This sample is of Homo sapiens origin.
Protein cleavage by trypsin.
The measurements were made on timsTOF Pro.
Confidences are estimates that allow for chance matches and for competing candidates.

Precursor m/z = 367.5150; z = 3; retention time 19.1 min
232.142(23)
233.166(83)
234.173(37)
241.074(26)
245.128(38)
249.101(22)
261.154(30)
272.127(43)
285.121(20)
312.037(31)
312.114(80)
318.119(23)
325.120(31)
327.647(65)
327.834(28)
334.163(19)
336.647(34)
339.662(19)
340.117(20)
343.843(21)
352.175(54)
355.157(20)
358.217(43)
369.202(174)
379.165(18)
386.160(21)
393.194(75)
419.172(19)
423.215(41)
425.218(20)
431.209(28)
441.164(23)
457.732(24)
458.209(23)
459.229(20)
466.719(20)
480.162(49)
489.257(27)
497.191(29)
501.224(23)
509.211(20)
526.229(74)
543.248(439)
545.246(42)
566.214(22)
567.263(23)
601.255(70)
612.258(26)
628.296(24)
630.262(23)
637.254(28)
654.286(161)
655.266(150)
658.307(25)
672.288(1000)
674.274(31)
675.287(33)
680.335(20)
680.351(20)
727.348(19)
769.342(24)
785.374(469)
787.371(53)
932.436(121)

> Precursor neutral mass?
1099.523 Da, found by subtracting 1.00728 from the m/z and multiplying the difference by 3.

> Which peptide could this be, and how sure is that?
  APFIEC[Propionamide]HGR [99%]

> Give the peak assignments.
y2 (232.14), int PF (245.13), y4^2+ (272.13), int C[Propionamide]H (312.11), y5-H2O^2+ (327.65), y5^2+ (336.65), y3-NH3 (352.18), y3 (369.20), y6^2+ (393.19), y7-NH3^2+ (458.21), y7^2+ (466.72), y4-NH3 (526.23), y4 (543.25), y5-H2O (654.29), y5-NH3 (655.27), y5 (672.29), y6 (785.37), y7 (932.44)

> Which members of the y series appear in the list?
y2, y3, y4, y5, y6 and y7.

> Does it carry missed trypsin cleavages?
None present.